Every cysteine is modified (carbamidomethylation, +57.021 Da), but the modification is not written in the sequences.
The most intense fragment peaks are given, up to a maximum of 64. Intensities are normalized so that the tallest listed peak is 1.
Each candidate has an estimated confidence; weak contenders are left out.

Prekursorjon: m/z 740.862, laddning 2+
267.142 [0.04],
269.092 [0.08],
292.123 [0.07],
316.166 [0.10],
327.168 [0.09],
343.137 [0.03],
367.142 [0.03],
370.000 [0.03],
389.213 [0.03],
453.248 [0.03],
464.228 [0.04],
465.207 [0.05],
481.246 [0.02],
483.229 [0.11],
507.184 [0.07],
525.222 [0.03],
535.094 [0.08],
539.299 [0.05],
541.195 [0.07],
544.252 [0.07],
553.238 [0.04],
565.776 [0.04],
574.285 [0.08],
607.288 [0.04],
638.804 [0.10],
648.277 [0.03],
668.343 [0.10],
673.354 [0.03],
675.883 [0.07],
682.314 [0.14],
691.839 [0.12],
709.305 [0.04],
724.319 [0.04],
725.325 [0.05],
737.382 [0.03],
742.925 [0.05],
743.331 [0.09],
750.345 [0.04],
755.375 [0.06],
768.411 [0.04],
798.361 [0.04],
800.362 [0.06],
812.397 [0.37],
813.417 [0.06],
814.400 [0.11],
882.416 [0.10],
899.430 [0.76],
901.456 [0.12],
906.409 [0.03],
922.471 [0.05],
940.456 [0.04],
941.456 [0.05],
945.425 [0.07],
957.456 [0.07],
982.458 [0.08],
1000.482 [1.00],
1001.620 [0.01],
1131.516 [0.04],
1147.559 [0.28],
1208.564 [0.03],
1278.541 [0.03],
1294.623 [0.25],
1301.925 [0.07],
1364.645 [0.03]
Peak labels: 539.299: y4 | 668.343: y5 +E | 755.375: y6 +S | 812.397: y7 +G | 899.430: y8 +S | 1000.482: y9 +T | 1147.559: y10 +F | 574.285: y10++ | 1294.623: y11 +F | 481.246: b4 | 737.382: y6-H2O | 882.416: y8-NH3 | 982.458: y9-H2O | 638.804: y11-H2O++ | 1364.645: y12-NH3 | 682.314: y12-H2O++ | 316.166: b3-H2O | 453.248: a4
ID: VSFFTSGSENLHR
Confidence in the match: 99%
Other possibilities: n/a
Modifications: none; Chemical formula: C65H97N19O21; Explained intensity: 59%; Backbone bonds with an ion: 8 of 12; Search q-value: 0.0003; Observed mass: 1479.709 Da

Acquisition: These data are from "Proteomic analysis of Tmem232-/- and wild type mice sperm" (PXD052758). Derived from Mus musculus. The sample: material: sperm from caudal epididymis; time: 8 weeks old; multiplexed genotypes: Tmem232 knockout and wild type. The peptides come from proteins digested with trypsin. Instrument for these spectra: timsTOF Pro. Where isotope peaks gave a fragment's charge, it was converted to its singly charged m/z.